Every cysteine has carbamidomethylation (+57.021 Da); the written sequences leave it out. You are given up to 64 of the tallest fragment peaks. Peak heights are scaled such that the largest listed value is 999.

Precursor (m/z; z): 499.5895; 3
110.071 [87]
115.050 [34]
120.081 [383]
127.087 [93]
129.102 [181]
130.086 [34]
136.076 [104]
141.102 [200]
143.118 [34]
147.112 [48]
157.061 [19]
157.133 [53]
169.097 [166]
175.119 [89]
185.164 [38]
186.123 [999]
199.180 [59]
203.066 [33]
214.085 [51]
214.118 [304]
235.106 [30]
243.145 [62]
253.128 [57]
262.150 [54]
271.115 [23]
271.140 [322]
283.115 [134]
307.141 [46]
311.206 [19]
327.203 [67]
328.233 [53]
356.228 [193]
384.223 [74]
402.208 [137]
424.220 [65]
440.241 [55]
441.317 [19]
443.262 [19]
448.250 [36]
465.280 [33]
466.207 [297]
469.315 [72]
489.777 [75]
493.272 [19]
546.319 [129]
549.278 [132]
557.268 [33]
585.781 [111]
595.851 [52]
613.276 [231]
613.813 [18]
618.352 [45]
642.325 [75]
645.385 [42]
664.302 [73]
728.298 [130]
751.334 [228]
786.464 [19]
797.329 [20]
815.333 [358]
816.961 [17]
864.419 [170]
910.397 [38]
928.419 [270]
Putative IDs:
1. NVLK[GG]ISDFGM[Oxidation]SR: 0.99
PTMs: a diglycine remnant of ubiquitin on K4 and oxidation on M10 | Molecular formula: C63H105N19O21S | Precursor mass error: +0.9 ppm | Matched intensity: 63% | Backbone bonds with an ion: 9 of 11 | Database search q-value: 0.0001
Fragment matches:
imm. F	120.081
y_1	175.119
a_2	186.123
SD internal	203.066
b_2	214.118
y_2	262.150
y_5²⁺	307.141
b_3	327.203
LK[GG]-CO internal	328.233
LK[GG] internal	356.228
y_4-CH4SO	402.208
K[GG]IS internal	443.262
y_4	466.207
LK[GG]I internal	469.315
y_5-CH4SO	549.278
y_9²⁺	585.781
y_5	613.276
y_10²⁺	642.325
y_6-CH4SO	664.302
y_6	728.298
y_7-CH4SO	751.334
y_7-H2O	797.329
y_7	815.333
y_8-CH4SO	864.419
y_8	928.419

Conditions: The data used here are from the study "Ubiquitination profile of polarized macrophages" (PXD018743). Organism: Mus musculus. Sample details: material: macrophages; treatment: vehicle (PBS); extract: K-ε-GG ubiquitin remnant peptide enrichment. The protease used was trypsin. The mass spectrometer used was Q Exactive, with HCD as the fragmentation method.